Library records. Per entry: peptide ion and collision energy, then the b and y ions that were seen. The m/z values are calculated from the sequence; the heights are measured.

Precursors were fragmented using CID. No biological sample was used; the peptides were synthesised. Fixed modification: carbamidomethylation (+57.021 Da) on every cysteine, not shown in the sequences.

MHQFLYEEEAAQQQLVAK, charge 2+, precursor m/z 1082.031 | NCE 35
* 317.218 4 "y3+"
* 397.165 21 "b3+"
* 430.302 12 "y4+"
* 543.301 1 "y10++"
* 544.234 15 "b4+"
* 558.361 11 "y5+"
* 604.258 1 "b9++"
* 657.318 45 "b5+"
* 672.344 1 "y12++"
* 675.295 1 "b11++"
* 686.420 23 "y6+"
* 739.324 4 "b12++"
* 803.354 8 "b13++"
* 810.417 3 "y14++"
* 814.478 37 "y7+"
* 820.381 49 "b6+"
* 867.383 9 "b14++"
* 885.515 75 "y8+"
* 923.925 17 "b15++"
* 947.981 6 "y16++"
* 949.424 46 "b7+"
* 956.552 62 "y9+"
* 973.459 31 "b16++"
* 1008.978 12 "b17++"
* 1016.510 23 "y17++"
* 1078.466 1 "b8+"
* 1085.595 3 "y10+"
* 1207.509 54 "b9+"
* 1214.638 60 "y11+"
* 1278.546 68 "b10+"
* 1343.680 82 "y12+"
* 1349.583 51 "b11+"
* 1477.642 30 "b12+"
* 1506.743 100 "y13+"
* 1605.700 14 "b13+"
* 1619.828 38 "y14+"
* 1733.759 12 "b14+"
* 1766.896 39 "y15+"
* 1846.843 16 "b15+"
* 1894.954 20 "y16+"
* 1945.911 15 "b16+"

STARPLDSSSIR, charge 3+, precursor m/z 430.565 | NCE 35
* 175.119 2 "y1+"
* 189.087 13 "b2+"
* 208.616 1 "b4++"
* 231.637 1 "y4++"
* 257.143 1 "b5++"
* 260.124 1 "b3+"
* 275.153 4 "y5++"
* 288.203 2 "y2+"
* 313.685 3 "b6++"
* 332.667 1 "y6++"
* 371.198 6 "b7++"
* 375.235 7 "y3+"
* 389.209 1 "y7++"
* 414.714 6 "b8++"
* 416.225 3 "b4+"
* 437.735 1 "y8++"
* 458.230 3 "b9++"
* 462.267 6 "y4+"
* 501.746 1 "b10++"
* 513.278 1 "b5+"
* 515.786 3 "y9++"
* 549.299 6 "y5+"
* 551.304 100 "y10++"
* 558.288 1 "b11++"
* 601.828 4 "y11++"
* 626.362 3 "b6+"
* 664.326 2 "y6+"
* 741.389 2 "b7+"
* 777.410 1 "y7+"
* 828.421 1 "b8+"
* 874.463 1 "y8+"
* 915.453 1 "b9+"

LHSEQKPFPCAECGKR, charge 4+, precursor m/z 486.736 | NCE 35
* 152.111 1 "y2++"
* 174.094 1 "y4+++"
* 175.119 2 "y1+"
* 217.108 4 "y5+++"
* 234.116 6 "b4++"
* 241.798 1 "b6+++"
* 251.150 22 "b2+"
* 260.637 6 "y4++"
* 274.149 1 "b7+++"
* 294.130 1 "y7+++"
* 298.145 1 "b5++"
* 303.214 1 "y2+"
* 323.171 1 "b8+++"
* 325.158 2 "y5++"
* 326.481 3 "y8+++"
* 338.182 3 "b3+"
* 355.522 1 "b9+++"
* 360.235 4 "y3+"
* 360.677 4 "y6++"
* 362.193 2 "b6++"
* 375.504 1 "y9+++"
* 407.855 20 "y10+++"
* 410.719 2 "b7++"
* 432.545 14 "b11+++"
* 440.692 5 "y7++"
* 450.553 8 "y11+++"
* 467.225 14 "b4+"
* 475.559 12 "b12+++"
* 489.218 4 "y8++"
* 493.239 2 "y12+++"
* 520.266 7 "y4+"
* 536.254 3 "y13+++"
* 547.910 2 "b14+++"
* 562.752 6 "y9++"
* 565.264 100 "y14+++"
* 590.608 2 "b15+++"
* 595.283 6 "b5+"
* 611.279 55 "y10++"
* 612.795 16 "b10++"
* 648.314 4 "b11++"
* 649.309 4 "y5+"
* 675.326 4 "y11++"
* 712.835 2 "b12++"
* 720.346 5 "y6+"
* 723.378 4 "b6+"
* 739.356 3 "y12++"
* 792.850 1 "b13++"
* 821.361 1 "b14++"
* 880.376 2 "y7+"
* 885.409 1 "b15++"
* 967.500 1 "b8+"
* 977.429 4 "y8+"
* 1064.552 1 "b9+"
* 1221.550 1 "y10+"

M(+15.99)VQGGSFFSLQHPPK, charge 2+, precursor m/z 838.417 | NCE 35
* 244.166 2 "y2+"
* 247.111 1 "b2+"
* 341.218 16 "y3+"
* 375.170 3 "b3+"
* 432.191 1 "b4+"
* 477.264 1 "y8++"
* 478.277 3 "y4+"
* 489.213 1 "b5+"
* 550.798 1 "y9++"
* 576.245 1 "b6+"
* 594.314 1 "y10++"
* 606.336 2 "y5+"
* 622.825 1 "y11++"
* 651.336 3 "y12++"
* 668.311 1 "b12++"
* 715.365 11 "y13++"
* 716.838 2 "b13++"
* 719.420 3 "y6+"
* 723.313 3 "b7+"
* 764.899 1 "y14++"
* 765.364 1 "b14++"
* 806.452 100 "y7+"
* 870.381 2 "b8+"
* 953.520 8 "y8+"
* 957.413 1 "b9+"
* 1070.498 1 "b10+"
* 1100.589 6 "y9+"
* 1187.621 4 "y10+"
* 1198.556 4 "b11+"
* 1244.642 5 "y11+"
* 1301.664 12 "y12+"
* 1335.615 20 "b12+"
* 1429.722 3 "y13+"
* 1432.668 1 "b13+"
* 1528.791 1 "y14+"
* 1529.721 1 "b14+"

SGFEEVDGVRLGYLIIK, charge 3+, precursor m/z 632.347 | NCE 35
* 187.144 1 "y3++"
* 260.197 1 "y2+"
* 292.129 6 "b3+"
* 325.218 1 "y5++"
* 373.281 1 "y3+"
* 410.271 1 "y7++"
* 421.172 5 "b4+"
* 486.365 1 "y4+"
* 488.321 9 "y8++"
* 537.855 1 "y9++"
* 538.754 3 "b10++"
* 550.214 5 "b5+"
* 566.366 19 "y10++"
* 595.296 2 "b11++"
* 623.807 25 "b12++"
* 623.880 25 "y11++"
* 649.283 3 "b6+"
* 649.428 3 "y5+"
* 673.414 37 "y12++"
* 705.338 1 "b13++"
* 706.450 3 "y6+"
* 737.935 71 "y13++"
* 761.880 1 "b14++"
* 764.310 5 "b7+"
* 802.456 100 "y14++"
* 818.422 1 "b15++"
* 819.534 3 "y7+"
* 821.331 2 "b8+"
* 874.965 1 "b16++"
* 875.991 24 "y15++"
* 904.501 6 "y16++"
* 920.400 1 "b9+"
* 975.635 1 "y8+"
* 1076.501 1 "b10+"
* 1131.725 1 "y10+"
* 1189.585 1 "b11+"
* 1246.606 1 "b12+"
* 1246.752 1 "y11+"
* 1345.820 1 "y12+"
* 1522.754 1 "b14+"

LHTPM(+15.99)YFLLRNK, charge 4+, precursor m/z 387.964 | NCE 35
* 126.079 1 "b2++"
* 131.081 1 "y2++"
* 147.113 2 "y1+"
* 177.452 1 "y4+++"
* 209.132 1 "y3++"
* 215.147 1 "y5+++"
* 225.129 1 "b4++"
* 251.150 5 "b2+"
* 261.156 1 "y2+"
* 264.169 2 "y6+++"
* 265.674 2 "y4++"
* 298.647 23 "b5++"
* 318.524 5 "y7+++"
* 322.216 12 "y5++"
* 352.198 5 "b3+"
* 367.536 31 "y8+++"
* 395.750 16 "y6++"
* 399.886 8 "y9+++"
* 417.257 2 "y3+"
* 430.234 1 "b10+++"
* 433.569 10 "y10+++"
* 449.251 5 "b4+"
* 453.713 3 "b7++"
* 468.248 3 "b11+++"
* 477.282 100 "y7++"
* 479.255 7 "y11+++"
* 510.255 1 "b8++"
* 530.341 4 "y4+"
* 550.800 4 "y8++"
* 596.286 6 "b5+"
* 599.326 1 "y9++"
* 643.425 3 "y5+"
* 649.850 1 "y10++"
* 718.379 1 "y11++"
* 759.349 1 "b6+"
* 790.493 1 "y6+"
* 906.418 1 "b7+"
* 953.557 1 "y7+"
* 1019.502 1 "b8+"

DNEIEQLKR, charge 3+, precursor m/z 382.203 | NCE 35
* 152.111 1 "y2++"
* 175.119 1 "y1+"
* 208.653 1 "y3++"
* 230.077 17 "b2+"
* 272.682 8 "y4++"
* 303.214 1 "y2+"
* 337.203 100 "y5++"
* 359.120 12 "b3+"
* 393.745 54 "y6++"
* 416.298 1 "y3+"
* 458.267 74 "y7++"
* 472.204 2 "b4+"
* 485.746 1 "b8++"
* 515.288 4 "y8++"
* 544.357 1 "y4+"
* 601.246 1 "b5+"
* 673.399 1 "y5+"
* 729.305 1 "b6+"

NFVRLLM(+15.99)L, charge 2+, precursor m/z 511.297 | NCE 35
* 262.119 20 "b2+"
* 279.137 26 "y2+"
* 315.690 1 "b5++"
* 331.207 1 "y5++"
* 361.187 12 "b3+"
* 372.232 1 "b6++"
* 380.741 1 "y6++"
* 392.221 5 "y3+"
* 445.749 100 "b7++"
* 454.275 4 "y7++"
* 505.305 1 "y4+"
* 517.288 3 "b4+"
* 630.372 7 "b5+"
* 661.407 19 "y5+"
* 743.456 36 "b6+"
* 760.475 49 "y6+"
* 890.492 6 "b7+"
* 907.543 1 "y7+"

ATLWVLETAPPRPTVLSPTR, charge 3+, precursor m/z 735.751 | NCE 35
* 276.167 2 "y2+"
* 286.176 1 "b3+"
* 287.171 1 "y5++"
* 336.706 1 "y6++"
* 373.219 2 "y3+"
* 387.229 1 "y7++"
* 435.756 3 "y8++"
* 460.251 2 "y4+"
* 472.255 9 "b4+"
* 513.806 4 "y9++"
* 562.333 14 "y10++"
* 571.324 18 "b5+"
* 573.336 6 "y5+"
* 646.378 58 "y12++"
* 668.375 13 "b12++"
* 672.404 8 "y6+"
* 684.408 14 "b6+"
* 696.902 33 "y13++"
* 761.423 46 "y14++"
* 767.425 1 "b14++"
* 773.452 2 "y7+"
* 813.451 10 "b7+"
* 817.965 68 "y15++"
* 867.499 46 "y16++"
* 870.504 8 "y8+"
* 873.501 4 "b16++"
* 914.498 14 "b8+"
* 960.539 33 "y17++"
* 965.543 2 "b18++"
* 985.535 100 "b9+"
* 1017.081 7 "y18++"
* 1026.605 2 "y9+"
* 1067.605 1 "y19++"
* 1082.588 3 "b10+"
* 1123.658 1 "y10+"
* 1291.748 1 "y12+"
* 1335.742 1 "b12+"

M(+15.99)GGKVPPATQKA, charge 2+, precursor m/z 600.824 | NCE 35
* 205.064 6 "b2+"
* 218.150 9 "y2+"
* 262.086 6 "b3+"
* 293.655 1 "b6++"
* 346.208 3 "y3+"
* 377.699 1 "b8++"
* 390.181 13 "b4+"
* 428.223 1 "b9++"
* 447.256 4 "y4+"
* 470.285 1 "y9++"
* 489.249 55 "b5+"
* 492.253 2 "b10++"
* 518.293 2 "y5+"
* 527.306 1 "y11++"
* 556.300 10 "b11++"
* 586.302 5 "b6+"
* 615.346 5 "y6+"
* 683.354 2 "b7+"
* 712.399 100 "y7+"
* 754.392 10 "b8+"
* 811.467 20 "y8+"
* 855.439 12 "b9+"
* 939.562 3 "y9+"
* 983.498 25 "b10+"
* 996.584 2 "y10+"

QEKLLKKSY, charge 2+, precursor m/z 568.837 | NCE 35
* 182.081 23 "y1+"
* 250.147 1 "b4++"
* 258.108 1 "b2+"
* 263.155 1 "y4++"
* 269.113 16 "y2+"
* 370.737 3 "b6++"
* 386.203 8 "b3+"
* 397.208 13 "y3+"
* 434.784 15 "b7++"
* 440.287 24 "y7++"
* 478.300 100 "b8++"
* 499.287 6 "b4+"
* 504.808 6 "y8++"
* 525.303 8 "y4+"
* 612.372 3 "b5+"
* 638.387 2 "y5+"
* 740.466 21 "b6+"
* 751.471 1 "y6+"
* 868.561 16 "b7+"
* 879.566 8 "y7+"
* 955.594 36 "b8+"
* 1008.609 1 "y8+"

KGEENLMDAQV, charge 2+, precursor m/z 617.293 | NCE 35
* 186.124 1 "b2+"
* 246.145 7 "y2+"
* 315.166 14 "b3+"
* 317.182 4 "y3+"
* 336.172 1 "b6++"
* 401.692 3 "b7++"
* 432.209 10 "y4+"
* 444.209 5 "b4+"
* 459.205 17 "b8++"
* 494.724 67 "b9++"
* 558.252 100 "b5+"
* 558.753 100 "b10++"
* 563.249 18 "y5+"
* 671.336 28 "b6+"
* 676.333 5 "y6+"
* 790.376 6 "y7+"
* 802.376 54 "b7+"
* 917.403 47 "b8+"
* 919.419 2 "y8+"
* 988.440 35 "b9+"
* 1048.462 1 "y9+"
* 1105.483 2 "y10+"
* 1116.499 10 "b10+"

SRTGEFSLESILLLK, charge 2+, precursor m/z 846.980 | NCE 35
* 244.140 3 "b2+"
* 260.197 16 "y2+"
* 345.188 2 "b3+"
* 373.281 23 "y3+"
* 383.180 3 "b7++"
* 402.210 3 "b4+"
* 408.265 2 "y7++"
* 439.722 4 "b8++"
* 464.808 1 "y8++"
* 486.365 26 "y4+"
* 504.243 8 "b9++"
* 508.324 3 "y9++"
* 531.252 30 "b5+"
* 547.759 11 "b10++"
* 581.858 19 "y10++"
* 599.449 8 "y5+"
* 604.301 17 "b11++"
* 660.843 45 "b12++"
* 678.321 17 "b6+"
* 686.481 31 "y6+"
* 717.385 22 "b13++"
* 725.414 3 "y13++"
* 765.353 19 "b7+"
* 773.927 20 "b14++"
* 803.464 16 "y14++"
* 815.524 71 "y7+"
* 878.437 20 "b8+"
* 928.608 7 "y8+"
* 1007.479 58 "b9+"
* 1015.640 15 "y9+"
* 1094.511 30 "b10+"
* 1162.708 29 "y10+"
* 1207.595 74 "b11+"
* 1291.751 2 "y11+"
* 1320.679 94 "b12+"
* 1348.772 4 "y12+"
* 1433.763 100 "b13+"
* 1449.820 14 "y13+"
* 1546.848 61 "b14+"

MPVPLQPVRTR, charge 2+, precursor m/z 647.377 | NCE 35
* 229.101 2 "b2+"
* 276.167 3 "y2+"
* 314.698 1 "y5++"
* 328.169 32 "b3+"
* 378.727 2 "y6++"
* 425.222 2 "b4+"
* 432.268 3 "y3+"
* 435.269 1 "y7++"
* 483.796 100 "y8++"
* 531.336 2 "y4+"
* 533.330 18 "y9++"
* 538.306 4 "b5+"
* 560.321 3 "b10++"
* 581.856 22 "y10++"
* 628.389 23 "y5+"
* 666.364 3 "b6+"
* 756.448 6 "y6+"
* 763.417 1 "b7+"
* 862.486 1 "b8+"
* 869.532 3 "y7+"
* 966.584 32 "y8+"
* 1018.587 5 "b9+"
* 1065.653 3 "y9+"
* 1119.634 7 "b10+"
* 1162.705 1 "y10+"